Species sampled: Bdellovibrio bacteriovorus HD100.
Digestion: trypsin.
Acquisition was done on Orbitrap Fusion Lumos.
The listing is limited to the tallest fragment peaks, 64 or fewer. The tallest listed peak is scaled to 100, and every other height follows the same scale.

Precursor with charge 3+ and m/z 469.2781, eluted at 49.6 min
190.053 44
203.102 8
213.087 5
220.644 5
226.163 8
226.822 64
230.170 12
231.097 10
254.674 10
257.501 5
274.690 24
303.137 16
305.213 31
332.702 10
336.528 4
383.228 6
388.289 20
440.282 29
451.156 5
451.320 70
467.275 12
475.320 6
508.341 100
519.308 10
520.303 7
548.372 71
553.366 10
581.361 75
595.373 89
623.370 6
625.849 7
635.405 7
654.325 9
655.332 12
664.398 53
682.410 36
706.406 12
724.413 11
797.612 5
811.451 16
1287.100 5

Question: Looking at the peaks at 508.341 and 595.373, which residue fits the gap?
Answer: The gap is 87.032, which matches serine (S), residue mass 87.032.

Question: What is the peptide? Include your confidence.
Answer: [+304.2071]-TIYESGK[+304.2071]
Confidence in the match: 0.90
Other contenders: n/a

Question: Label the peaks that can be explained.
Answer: {"226.163": "y1++", "254.674": "y2++", "305.213": "whole tag", "451.320": "y1", "508.341": "y2", "595.373": "y3", "664.398": "b3-H2O", "682.410": "b3", "706.406": "y4-H2O", "724.413": "y4", "811.451": "b4"}

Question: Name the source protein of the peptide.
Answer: histidine kinase (AZI87_06135, A0A162H561), residues 107 to 113 (other genes whose proteins hold it: 1).

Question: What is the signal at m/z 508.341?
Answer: The annotation at m/z 508.341 is y2, which stands for the last 2 residues (GK), charge 1+.

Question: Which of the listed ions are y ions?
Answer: y1, y2, y3 and y4.